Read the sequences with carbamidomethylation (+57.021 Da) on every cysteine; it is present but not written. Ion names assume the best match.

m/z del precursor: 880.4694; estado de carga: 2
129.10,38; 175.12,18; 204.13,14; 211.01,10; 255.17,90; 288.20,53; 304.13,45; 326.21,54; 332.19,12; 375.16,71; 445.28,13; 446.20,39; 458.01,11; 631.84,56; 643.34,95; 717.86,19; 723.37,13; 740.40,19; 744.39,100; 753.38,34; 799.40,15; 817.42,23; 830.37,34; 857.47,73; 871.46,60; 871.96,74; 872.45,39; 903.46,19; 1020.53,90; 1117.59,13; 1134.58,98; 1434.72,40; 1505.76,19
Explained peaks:
175.12 y1
288.20 y2
643.34 y5
744.39 y6
857.47 y7
1020.53 y8
1134.58 y9
631.84 y10^2
1434.72 y12
717.86 y12^2
1505.76 y13
753.38 y13^2
255.17 b2
326.21 b3
740.40 b7
903.46 b8
1117.59 b10
723.37 b7-NH3
871.46 precursor-H2O^2
871.96 precursor-NH3^2
Suggested sequence: [Formyl]-ILAGDKNYITPEELR
Match confidence: 90%
Modifications: formylation on the N-terminus | Mass error: +5.1 ppm | Matched intensity: 74% | Cleavages seen: 10 of 14 | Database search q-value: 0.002 | Taxon: Mus musculus

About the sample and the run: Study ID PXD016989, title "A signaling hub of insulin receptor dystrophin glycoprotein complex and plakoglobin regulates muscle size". The sample comes from Mus musculus. Conditions of this sample: extract: anion exchange (Resource Q) protein complex fraction, SDS-PAGE lane in-gel digest. Peptides were produced with trypsin as the protease. Instrument: Q Exactive, HCD.